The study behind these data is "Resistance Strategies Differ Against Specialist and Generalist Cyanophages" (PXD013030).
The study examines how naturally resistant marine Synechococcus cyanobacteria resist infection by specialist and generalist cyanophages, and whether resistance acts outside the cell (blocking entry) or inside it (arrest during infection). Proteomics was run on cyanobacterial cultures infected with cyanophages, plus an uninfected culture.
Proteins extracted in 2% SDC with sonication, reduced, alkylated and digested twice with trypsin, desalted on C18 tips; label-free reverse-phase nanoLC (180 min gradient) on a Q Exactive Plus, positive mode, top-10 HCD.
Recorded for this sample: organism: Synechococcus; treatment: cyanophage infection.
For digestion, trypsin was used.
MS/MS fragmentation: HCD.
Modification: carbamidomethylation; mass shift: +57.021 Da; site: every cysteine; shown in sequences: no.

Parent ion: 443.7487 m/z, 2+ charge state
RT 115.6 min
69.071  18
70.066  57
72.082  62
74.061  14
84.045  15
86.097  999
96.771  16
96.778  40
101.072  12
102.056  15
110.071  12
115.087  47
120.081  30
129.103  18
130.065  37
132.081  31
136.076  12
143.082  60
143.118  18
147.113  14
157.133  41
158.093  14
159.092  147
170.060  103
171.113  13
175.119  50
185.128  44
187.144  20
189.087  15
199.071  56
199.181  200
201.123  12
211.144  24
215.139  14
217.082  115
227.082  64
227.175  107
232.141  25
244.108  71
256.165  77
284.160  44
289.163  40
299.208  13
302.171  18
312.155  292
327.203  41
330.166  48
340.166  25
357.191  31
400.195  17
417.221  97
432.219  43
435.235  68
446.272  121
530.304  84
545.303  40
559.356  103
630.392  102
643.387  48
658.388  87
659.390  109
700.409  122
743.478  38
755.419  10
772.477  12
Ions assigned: 175.119 [y1]; 232.141 [y2]; 289.163 [y3]; 417.221 [y4]; 530.304 [y5]; 643.387 [y6]; 700.409 [y7]; 244.108 [b2]; 357.191 [b3]; 158.093 [y1-NH3]; 400.195 [y4-NH3]; 435.235 [prec-NH3^2+]; 143.118 [int. GL-CO]; 171.113 [int. GL]; 199.181 [int. LI-CO]; 227.175 [int. LI]; 84.045 [immonium Q-NH3]; 86.097 [immonium L/I]; 101.072 [immonium Q]; 159.092 [immonium W]
Call: WGLIQGGR
Confidence in the match: 99%
Other candidates: none in contention
Mods: none; Error: +0.9 ppm; Backbone bonds with an ion: 7 of 7; Residues the ladder does not order: none